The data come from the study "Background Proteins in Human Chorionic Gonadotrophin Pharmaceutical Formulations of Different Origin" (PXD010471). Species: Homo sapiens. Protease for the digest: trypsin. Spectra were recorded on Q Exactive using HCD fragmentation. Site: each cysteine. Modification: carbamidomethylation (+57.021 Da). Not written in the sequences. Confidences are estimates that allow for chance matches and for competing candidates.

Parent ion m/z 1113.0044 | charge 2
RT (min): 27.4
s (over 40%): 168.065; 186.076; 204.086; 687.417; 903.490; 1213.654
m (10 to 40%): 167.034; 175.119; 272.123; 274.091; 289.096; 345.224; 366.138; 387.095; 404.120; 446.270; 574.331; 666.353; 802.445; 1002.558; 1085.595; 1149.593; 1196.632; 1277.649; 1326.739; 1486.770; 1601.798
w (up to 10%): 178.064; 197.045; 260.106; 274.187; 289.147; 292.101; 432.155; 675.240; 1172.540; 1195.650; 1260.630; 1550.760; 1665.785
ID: GDVCQDCIQM[+15.9949]VTDIQTAVR - 0.99
Modifications: oxidation on M10
Calculated mass: 2223.9922 Da
Precursor mass error: +0.9 ppm
Share of listed intensity explained: 56%
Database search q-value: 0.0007
Species: Homo sapiens
Neutral mass: 2223.994 Da
Specificity: one end was not made by the enzyme
Order not fixed by the main ion series: G1-V3, C7-I8
Fragment ions: 175.119 = y1, 272.123 = b3, 274.187 = y2, 345.224 = y3, 404.120 = int CQD, 432.155 = b4, 446.270 = y4, 574.331 = y5, 675.240 = b6, 687.417 = y6, 802.445 = y7, 903.490 = y8, 1002.558 = y9, 1085.595 = y10-CH4SO, 1149.593 = y10, 1213.654 = y11-CH4SO, 1260.630 = y11-NH3, 1277.649 = y11, 1326.739 = y12-CH4SO, 1486.770 = y13-CH4SO, 1550.760 = y13, 1601.798 = y14-CH4SO, 1665.785 = y14